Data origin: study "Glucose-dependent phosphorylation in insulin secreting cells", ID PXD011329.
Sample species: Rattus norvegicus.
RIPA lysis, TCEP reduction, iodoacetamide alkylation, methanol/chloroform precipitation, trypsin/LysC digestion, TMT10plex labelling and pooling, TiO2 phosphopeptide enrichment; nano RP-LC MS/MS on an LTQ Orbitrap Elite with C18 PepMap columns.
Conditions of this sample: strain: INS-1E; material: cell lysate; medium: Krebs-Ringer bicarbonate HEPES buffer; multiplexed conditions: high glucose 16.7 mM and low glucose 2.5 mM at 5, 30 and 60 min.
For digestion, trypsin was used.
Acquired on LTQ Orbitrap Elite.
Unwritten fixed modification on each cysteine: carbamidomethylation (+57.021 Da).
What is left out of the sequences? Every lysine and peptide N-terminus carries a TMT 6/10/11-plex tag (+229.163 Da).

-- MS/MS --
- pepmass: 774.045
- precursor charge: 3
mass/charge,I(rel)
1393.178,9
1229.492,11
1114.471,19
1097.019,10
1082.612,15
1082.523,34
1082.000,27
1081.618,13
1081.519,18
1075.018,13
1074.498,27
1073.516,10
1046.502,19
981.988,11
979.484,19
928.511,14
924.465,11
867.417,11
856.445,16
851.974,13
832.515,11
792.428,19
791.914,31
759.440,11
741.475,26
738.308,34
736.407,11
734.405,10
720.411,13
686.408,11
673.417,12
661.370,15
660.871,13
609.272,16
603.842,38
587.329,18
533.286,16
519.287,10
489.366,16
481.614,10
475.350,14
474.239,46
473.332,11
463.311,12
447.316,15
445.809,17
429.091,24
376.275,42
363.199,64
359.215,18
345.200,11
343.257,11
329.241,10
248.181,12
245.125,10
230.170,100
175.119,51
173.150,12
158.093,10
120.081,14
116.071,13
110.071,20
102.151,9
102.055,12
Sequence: EDIFKDNFDEMDTSR - secure
Elemental formula: C94[13C]8H156N22[15N]2O35S
Intensity explained: 48%
Backbone bonds with an ion: 11 of 14
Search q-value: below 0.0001
Protein: Tubulin gamma-1 chain (Tubg1, P83888)
Position in protein: 411-425
Residues whose order the peaks leave open: F8-D9, M11-D12, T13-S14
Annotation: 102.06 imm. E | 120.08 imm. F | 158.09 y1-NH3 | 175.12 y1 | 230.17 cleaved tag | 245.13 y2-NH3 | 359.22 b1 | 363.20 y3 | 474.24 b2 | 587.33 b3 | 603.84 b6^2 | 609.27 y5 | 660.87 b7^2 | 661.37 b7^2 iso1 | 734.41 b4 | 738.31 y6 | 791.91 b9^2 | 856.45 b10^2 | 867.42 y12^2 | 979.48 b12^2 | 1073.52 b14^2 | 1114.47 y9 | 1229.49 y10